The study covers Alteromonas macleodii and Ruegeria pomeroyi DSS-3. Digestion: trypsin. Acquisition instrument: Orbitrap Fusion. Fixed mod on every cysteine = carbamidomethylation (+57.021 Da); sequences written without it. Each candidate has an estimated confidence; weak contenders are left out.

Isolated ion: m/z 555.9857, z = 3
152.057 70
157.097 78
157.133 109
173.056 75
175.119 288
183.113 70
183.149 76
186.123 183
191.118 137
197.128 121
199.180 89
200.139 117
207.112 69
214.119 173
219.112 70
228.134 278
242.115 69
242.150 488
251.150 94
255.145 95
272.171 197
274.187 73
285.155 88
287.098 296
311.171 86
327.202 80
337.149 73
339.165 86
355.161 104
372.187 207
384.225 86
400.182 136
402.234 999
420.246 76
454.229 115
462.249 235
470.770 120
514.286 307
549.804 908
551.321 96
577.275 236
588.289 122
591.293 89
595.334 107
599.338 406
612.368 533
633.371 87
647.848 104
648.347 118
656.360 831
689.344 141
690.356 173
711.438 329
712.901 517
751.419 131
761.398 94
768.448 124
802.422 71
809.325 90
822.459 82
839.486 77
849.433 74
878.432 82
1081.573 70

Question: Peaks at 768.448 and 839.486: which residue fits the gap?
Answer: The interval measures 71.038 and matches alanine (A), residue mass 71.037.

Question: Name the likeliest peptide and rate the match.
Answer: GAILNVASTAGVSPRPR [confident]

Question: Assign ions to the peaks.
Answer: 175.119 [y(1)]; 272.171 [y(2)]; 768.448 [y(7)]; 839.486 [y(8)]; 420.246 [y(8)++]; 470.770 [y(9)++]; 514.286 [y(10)++]; 549.804 [y(11)++]; 599.338 [y(12)++]; 656.360 [y(13)++]; 712.901 [y(14)++]; 242.150 [b(3)]; 255.145 [y(2)-NH3]; 595.334 [y(5)-NH3]; 751.419 [y(7)-NH3]; 822.459 [y(8)-NH3]; 1081.573 [y(11)-NH3]; 647.848 [y(13)-NH3++]; 551.321 [b(6)-NH3]; 157.097 [internal GV]; 186.123 [internal NV-CO]; 200.139 [internal LN-CO]; 214.119 [internal NV]; 228.134 [internal LN]; 285.155 [internal NVA]; 327.202 [internal LNV]; 372.187 [internal NVAS]; 648.347 [y(13)-NH3++ 13C]
Apparently also in the isolation window: YADKSDEVAIDGMVR [z=3] - 274.187 [y(2)]; 462.249 [y(4)]; 577.275 [y(5)]; 690.356 [y(6)]; 761.398 [y(7)]